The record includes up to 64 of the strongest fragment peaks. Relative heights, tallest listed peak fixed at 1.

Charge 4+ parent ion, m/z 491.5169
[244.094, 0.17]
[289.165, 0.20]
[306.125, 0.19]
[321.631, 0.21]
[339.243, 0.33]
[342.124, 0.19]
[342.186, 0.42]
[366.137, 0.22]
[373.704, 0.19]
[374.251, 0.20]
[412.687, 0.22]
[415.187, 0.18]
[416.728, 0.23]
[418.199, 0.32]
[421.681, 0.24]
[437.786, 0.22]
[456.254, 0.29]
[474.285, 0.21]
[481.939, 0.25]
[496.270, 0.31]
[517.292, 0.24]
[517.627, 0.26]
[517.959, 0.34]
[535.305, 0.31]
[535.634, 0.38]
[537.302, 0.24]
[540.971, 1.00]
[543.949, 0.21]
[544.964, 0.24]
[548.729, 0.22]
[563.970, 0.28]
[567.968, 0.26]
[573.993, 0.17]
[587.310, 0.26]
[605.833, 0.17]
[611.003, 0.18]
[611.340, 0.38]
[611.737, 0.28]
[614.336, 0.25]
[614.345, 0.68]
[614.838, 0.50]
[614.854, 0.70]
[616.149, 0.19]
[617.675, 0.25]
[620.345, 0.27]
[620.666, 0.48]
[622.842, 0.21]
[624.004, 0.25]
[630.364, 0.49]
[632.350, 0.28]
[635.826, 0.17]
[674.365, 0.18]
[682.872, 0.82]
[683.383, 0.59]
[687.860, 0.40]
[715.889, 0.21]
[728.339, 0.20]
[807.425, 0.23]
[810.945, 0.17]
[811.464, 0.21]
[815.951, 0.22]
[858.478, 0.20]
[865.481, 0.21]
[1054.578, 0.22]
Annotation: 244.094 b2 | 289.165 y2 | 418.199 y3 | 517.292 y14+++ | 517.627 y14+++ iso1 | 517.959 y14+++ iso2 | 540.971 y15+++ | 573.993 y16+++ | 605.833 y11-NH3++ | 614.345 y11++ | 630.364 y5 | 674.365 y12-NH3++ | 682.872 y12++ | 810.945 y15++ | 858.478 y7 | 1054.578 y9-NH3
Top candidate: NEVAGKHGVGRIDIVENR, 99%
PTMs: none
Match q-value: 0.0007
Protein's organism: Mus musculus
Neutral mass: 1962.038 Da
Order taken from the database: N1-E2, G5-K6, G8-R11, I12-D13, I14-V15, N17-R18

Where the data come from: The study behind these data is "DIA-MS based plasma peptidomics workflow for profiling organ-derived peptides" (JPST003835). organism=Mus musculus. Sample conditions: material: plasma; extract: endogenous peptide extract. Digestion enzyme: none used. Instrument = timsTOF HT.